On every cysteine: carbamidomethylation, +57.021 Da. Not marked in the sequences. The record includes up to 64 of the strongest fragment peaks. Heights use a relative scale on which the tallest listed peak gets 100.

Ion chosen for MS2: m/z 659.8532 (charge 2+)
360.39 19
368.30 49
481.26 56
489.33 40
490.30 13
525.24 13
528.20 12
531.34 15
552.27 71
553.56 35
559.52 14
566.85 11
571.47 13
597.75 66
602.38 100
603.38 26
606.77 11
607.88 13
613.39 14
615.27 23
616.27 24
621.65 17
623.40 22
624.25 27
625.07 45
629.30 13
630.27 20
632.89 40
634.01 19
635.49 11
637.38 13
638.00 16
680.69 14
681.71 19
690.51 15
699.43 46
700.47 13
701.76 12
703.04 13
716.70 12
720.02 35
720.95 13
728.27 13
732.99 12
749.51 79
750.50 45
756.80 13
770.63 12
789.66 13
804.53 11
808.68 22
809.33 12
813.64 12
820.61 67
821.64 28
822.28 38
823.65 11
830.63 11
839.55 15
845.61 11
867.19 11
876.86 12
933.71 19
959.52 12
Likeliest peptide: EQQLAFLENVK - 0.99
Modifications: none
Elemental formula: C59H95N15O19
Error: -0.8 ppm
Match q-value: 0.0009
Protein match: Exophilin-5 (EXPH5, Q8NEV8)
Residues: 1892-1902
Organism: Homo sapiens
Order not fixed by the main ion series: E1-Q3, N9-K11
Assigned peaks: 360.39 y3, 489.33 y4, 602.38 y5, 749.51 y6, 820.61 y7, 933.71 y8, 830.63 b7, 959.52 b8, 368.30 b3-18, 481.26 b4-18, 699.43 b6-18, 490.30 y4 M+1, 603.38 y5 M+1, 700.47 b6-18 M+1, 750.50 y6 M+1, 821.64 y7 M+1

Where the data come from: This sample is of Homo sapiens origin. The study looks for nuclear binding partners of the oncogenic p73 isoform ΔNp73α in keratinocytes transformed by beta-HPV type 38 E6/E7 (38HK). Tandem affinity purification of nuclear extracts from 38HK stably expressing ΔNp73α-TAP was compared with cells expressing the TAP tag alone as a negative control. Experimental condition: strain: 38HK (HPV38 E6/E7-transformed keratinocytes); material: nuclear protein extract; extract: tandem affinity purification (IgG then calmodulin). Protein cleavage by trypsin. Fragmentation by CID; spectra measured on LTQ Orbitrap Elite. MS2 resolution: low (0.5 m/z tolerance).